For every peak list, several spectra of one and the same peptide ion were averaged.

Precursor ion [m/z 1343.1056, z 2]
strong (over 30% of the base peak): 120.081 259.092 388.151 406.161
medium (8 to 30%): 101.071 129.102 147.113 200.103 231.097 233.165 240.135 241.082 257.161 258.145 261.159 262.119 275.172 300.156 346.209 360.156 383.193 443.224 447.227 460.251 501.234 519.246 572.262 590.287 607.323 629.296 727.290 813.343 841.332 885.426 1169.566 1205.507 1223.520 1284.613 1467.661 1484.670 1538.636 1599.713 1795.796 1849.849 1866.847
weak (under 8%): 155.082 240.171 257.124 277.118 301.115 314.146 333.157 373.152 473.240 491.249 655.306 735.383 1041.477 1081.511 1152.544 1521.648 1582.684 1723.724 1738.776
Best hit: EEFLADNPGIDAEDANVQQFNAQK with a sodium ion in place of a proton (+21.982 Da) (unlocalised) 0.99
Protein match: Acidic protein MsyB (msyB, P25738)
Location: 16-39
Organism: Escherichia coli
Interpreted peaks: 147.113 y1 | 275.172 y2 | 346.209 y3 | 460.251 y4 | 607.323 y5 | 735.383 y6 | 259.092 b2 | 406.161 b3 | 519.246 b4 | 590.287 b5 | 727.290 b6 | 841.332 b7 | 1223.520 b11 | 1538.636 b14 | 1723.724 b16 | 129.102 y1-H2O | 257.161 y2-H2O | 258.145 y2-NH3 | 443.224 y4-NH3 | 241.082 b2-H2O | 388.151 b3-H2O | 501.234 b4-H2O | 1205.507 b11-H2O | 231.097 a2 | 491.249 a4 | 813.343 a7 | 155.082 internal-PG | 200.103 internal-AQ | 233.165 internal-FL-CO | 257.124 internal-QQ | 261.159 internal-FL | 262.119 internal-FN | 277.118 internal-EF | 300.156 internal-IDA | 301.115 internal-DAN | 314.146 internal-NAQ | 333.157 internal-FNA | 383.193 internal-PGID | 101.071 imm(Q) | 120.081 imm(F)

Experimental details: Organism of origin: Escherichia coli. The fragmentation method was HCD.